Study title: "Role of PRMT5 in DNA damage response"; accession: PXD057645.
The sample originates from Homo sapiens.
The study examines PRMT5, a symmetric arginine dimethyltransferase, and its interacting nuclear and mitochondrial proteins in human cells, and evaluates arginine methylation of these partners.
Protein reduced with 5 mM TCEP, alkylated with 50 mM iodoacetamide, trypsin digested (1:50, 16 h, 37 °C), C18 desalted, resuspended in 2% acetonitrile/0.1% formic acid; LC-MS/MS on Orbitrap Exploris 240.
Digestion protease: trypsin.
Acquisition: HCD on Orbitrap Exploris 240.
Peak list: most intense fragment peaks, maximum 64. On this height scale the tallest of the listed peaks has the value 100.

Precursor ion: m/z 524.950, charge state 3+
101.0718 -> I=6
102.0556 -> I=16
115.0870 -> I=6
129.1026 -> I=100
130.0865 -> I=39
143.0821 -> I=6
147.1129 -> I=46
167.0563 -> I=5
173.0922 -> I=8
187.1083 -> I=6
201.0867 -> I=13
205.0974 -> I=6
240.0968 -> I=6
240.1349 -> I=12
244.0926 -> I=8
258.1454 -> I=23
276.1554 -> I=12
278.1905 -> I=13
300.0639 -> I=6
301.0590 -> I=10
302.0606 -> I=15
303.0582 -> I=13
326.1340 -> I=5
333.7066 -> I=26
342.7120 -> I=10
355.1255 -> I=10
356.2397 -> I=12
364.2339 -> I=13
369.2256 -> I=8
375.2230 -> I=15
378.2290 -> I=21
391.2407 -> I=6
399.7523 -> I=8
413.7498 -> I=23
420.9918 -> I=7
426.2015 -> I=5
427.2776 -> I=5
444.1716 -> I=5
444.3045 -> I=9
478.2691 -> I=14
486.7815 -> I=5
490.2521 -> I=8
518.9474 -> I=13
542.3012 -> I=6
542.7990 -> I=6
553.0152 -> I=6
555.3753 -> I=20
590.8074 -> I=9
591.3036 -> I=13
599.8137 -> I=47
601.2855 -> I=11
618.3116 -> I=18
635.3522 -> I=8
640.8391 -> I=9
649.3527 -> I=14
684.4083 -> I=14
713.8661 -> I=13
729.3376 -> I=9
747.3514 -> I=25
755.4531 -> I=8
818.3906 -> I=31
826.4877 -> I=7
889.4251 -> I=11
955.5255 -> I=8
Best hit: AKRAKEAAEQDVEK
Probability: 0.99
Also possible: nothing close
Elemental formula: C65H113N21O24
Theoretical neutral mass: 1571.8267 Da
Source protein: Large ribosomal subunit protein eL13 (RPL13, P26373)
Observed mass: 1571.828 Da
Residues the ladder does not order: A1-R3
Ion assignments:
y1: 147.11
y2: 276.16
y3: 375.22
y4: 490.25
y5: 618.31
y6: 747.35
y7: 818.39
y8: 889.43
b3: 356.24
b4: 427.28
b5: 555.38
b5++: 278.19
b6: 684.41
b6++: 342.71
b7: 755.45
b7++: 378.23
b8: 826.49
b8++: 413.75
b9: 955.53
b9++: 478.27
b10++: 542.30
b11++: 599.81
b12++: 649.35
b13++: 713.87
y1-H2O: 129.10
y1-NH3: 130.09
y2-H2O: 258.15
y5-NH3: 601.29
y6-H2O: 729.34
b6-H2O++: 333.71
b7-H2O++: 369.23
b11-H2O++: 590.81
b11-NH3++: 591.30
b12-NH3++: 640.84
precursor-H2O+++: 518.95
AA-CO internal: 115.09
AA internal: 143.08
EA-CO internal: 173.09
EA internal: 201.09
QD internal: 244.09
AEQD internal: 444.17
imm. Q: 101.07
imm. E: 102.06
b10++ isotope: 542.80